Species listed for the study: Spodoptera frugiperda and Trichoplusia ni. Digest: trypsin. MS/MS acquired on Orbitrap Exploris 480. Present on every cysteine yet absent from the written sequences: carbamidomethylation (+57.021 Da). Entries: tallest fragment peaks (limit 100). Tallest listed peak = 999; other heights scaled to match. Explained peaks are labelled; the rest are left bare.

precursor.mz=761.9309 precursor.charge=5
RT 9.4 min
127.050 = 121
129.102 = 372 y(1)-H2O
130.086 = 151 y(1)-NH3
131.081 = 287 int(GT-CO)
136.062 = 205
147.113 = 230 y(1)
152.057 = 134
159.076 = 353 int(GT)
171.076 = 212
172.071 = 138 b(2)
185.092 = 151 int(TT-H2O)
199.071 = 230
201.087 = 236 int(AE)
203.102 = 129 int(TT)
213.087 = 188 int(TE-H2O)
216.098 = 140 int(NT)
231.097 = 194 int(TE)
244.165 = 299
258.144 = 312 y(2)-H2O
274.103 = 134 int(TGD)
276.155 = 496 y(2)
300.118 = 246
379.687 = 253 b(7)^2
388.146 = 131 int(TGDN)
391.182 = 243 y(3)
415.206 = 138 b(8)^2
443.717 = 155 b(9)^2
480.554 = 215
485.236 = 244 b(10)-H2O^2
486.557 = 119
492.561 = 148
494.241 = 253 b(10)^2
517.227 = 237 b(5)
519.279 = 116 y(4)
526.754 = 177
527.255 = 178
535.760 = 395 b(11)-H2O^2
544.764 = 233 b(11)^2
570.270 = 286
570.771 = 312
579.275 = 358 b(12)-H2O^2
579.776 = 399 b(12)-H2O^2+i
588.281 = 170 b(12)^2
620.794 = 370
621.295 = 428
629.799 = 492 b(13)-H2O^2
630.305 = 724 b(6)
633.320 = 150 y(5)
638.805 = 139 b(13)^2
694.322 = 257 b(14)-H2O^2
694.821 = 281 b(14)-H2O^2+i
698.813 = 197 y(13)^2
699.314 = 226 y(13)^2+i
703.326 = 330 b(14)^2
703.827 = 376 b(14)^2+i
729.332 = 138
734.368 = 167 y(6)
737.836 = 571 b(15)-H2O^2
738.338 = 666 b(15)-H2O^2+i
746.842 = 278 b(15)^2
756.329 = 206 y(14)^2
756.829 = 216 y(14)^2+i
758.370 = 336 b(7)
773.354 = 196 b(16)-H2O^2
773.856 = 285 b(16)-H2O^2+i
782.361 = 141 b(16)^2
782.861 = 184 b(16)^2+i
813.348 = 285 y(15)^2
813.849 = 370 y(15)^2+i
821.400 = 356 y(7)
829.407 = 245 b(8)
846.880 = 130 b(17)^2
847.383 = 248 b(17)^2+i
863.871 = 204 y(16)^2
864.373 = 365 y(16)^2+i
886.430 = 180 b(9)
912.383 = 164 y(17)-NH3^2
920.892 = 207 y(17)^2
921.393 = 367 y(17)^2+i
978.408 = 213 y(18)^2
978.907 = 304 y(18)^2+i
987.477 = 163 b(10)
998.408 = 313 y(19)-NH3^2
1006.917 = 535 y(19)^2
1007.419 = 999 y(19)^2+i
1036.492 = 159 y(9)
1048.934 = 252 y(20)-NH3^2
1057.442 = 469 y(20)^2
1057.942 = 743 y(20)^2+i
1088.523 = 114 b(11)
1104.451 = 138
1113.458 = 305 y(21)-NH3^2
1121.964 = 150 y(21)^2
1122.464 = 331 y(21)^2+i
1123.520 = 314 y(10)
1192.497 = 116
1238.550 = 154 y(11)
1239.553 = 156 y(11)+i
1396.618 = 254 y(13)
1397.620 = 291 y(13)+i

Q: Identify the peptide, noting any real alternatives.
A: {"GNAHHIQAGTTSTESAETGDNTNN(+0.98)GTDSSQSTNKDEK": "95%"}

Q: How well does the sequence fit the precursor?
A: Error +0.1 ppm vs. calculated m/z 761.9309.